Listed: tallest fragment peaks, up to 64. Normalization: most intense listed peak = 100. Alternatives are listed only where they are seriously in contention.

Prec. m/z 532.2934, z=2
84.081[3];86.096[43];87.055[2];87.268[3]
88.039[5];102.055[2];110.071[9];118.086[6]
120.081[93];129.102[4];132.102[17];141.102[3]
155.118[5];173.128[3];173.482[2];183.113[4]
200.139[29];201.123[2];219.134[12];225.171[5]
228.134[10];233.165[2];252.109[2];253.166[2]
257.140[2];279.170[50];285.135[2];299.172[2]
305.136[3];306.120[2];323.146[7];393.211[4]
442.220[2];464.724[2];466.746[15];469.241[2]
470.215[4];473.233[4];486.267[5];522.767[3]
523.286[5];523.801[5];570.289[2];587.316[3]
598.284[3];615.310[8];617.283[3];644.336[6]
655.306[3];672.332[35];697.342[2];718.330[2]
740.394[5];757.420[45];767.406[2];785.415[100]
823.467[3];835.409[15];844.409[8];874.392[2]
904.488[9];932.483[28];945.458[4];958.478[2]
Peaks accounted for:
* 785.42 = b7
* 120.08 = immonium F
* 279.17 = y2
* 757.42 = a7
* 86.10 = immonium L/I
* 672.33 = b6
* 932.48 = b8
* 132.10 = y1
* 466.75 = b8++
* 904.49 = a8
* 615.31 = b5
* 644.34 = a6
* 486.27 = b4
* 523.29 = prec-H2O++
* 183.11 = int(LS-H2O)
* 393.21 = b7++
* 655.31 = b6-NH3
* 173.13 = int(LS-CO)
* 598.28 = b5-NH3
* 587.32 = a5
* 469.24 = b4-NH3
* 102.06 = immonium E
* 201.12 = int(LS)
* 253.17 = b2-NH3
* 767.41 = b7-H2O
Peptide: RLSEEGIFL
Match confidence: 99%
Other contenders: none found
Calculated monoisotopic mass: 1062.5710 Da
Share of listed intensity explained: 72%
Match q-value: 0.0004
Taxon: Homo sapiens
Residues whose order the peaks leave open: R1-E4
Apparently also in the isolation window: NIANHFFTV/2 at m/z 531.77, with y1 118.09, y2 219.13, b2 228.13, b3 299.17, b6 697.34, y7 835.41, b7 844.41, b8 945.46

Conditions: Organism of origin: Homo sapiens. Conditions of this sample: run type: fraction series; strain: SK-N-MC expressing HLA-A*02:01; material: cells; health: Ewing sarcoma; treatment: interferon gamma; dose: 100 IU/mL; time: 24 h; extract: HLA class I peptides (bb7.2 immunoprecipitation); fraction: 7. The peptides were analyzed without enzymatic digestion. For these measurements the instrument was Orbitrap Fusion and fragmentation was done by HCD.